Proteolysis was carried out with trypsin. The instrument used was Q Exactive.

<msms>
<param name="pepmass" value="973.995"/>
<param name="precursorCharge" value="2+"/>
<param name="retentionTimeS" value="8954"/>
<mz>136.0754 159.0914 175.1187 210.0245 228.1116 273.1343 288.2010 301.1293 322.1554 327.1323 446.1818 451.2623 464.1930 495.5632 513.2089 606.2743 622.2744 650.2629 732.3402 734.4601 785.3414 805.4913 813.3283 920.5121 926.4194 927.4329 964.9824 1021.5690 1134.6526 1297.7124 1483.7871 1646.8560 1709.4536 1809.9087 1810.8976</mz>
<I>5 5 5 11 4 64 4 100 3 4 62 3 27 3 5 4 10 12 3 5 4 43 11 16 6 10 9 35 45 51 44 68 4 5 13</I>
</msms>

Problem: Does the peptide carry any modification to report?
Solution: Modifications to report: none.

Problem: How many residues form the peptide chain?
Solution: It has 15 residues.

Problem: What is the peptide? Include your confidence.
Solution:
1) HYYWYLTDAGILYLR [near certain]

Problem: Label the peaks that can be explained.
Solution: imm(Y) at 136.0754, imm(W) at 159.0914, y1+ at 175.1187, a2+ at 273.1343, y2+ at 288.2010, b2+ at 301.1293, internal-YY at 327.1323, b3-H2O+ at 446.1818, y3+ at 451.2623, b3+ at 464.1930, internal-YYW at 513.2089, a4+ at 622.2744, b4+ at 650.2629, y6+ at 734.4601, a5+ at 785.3414, y7+ at 805.4913, b5+ at 813.3283, y8+ at 920.5121, b6+ at 926.4194, precursor-H2O++ at 964.9824, y9+ at 1021.5690, y10+ at 1134.6526, y11+ at 1297.7124, y12+ at 1483.7871, y13+ at 1646.8560, y14+ at 1809.9087

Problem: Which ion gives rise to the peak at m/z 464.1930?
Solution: m/z 464.1930: b3+, the first 3 residues (HYY), charge 1+.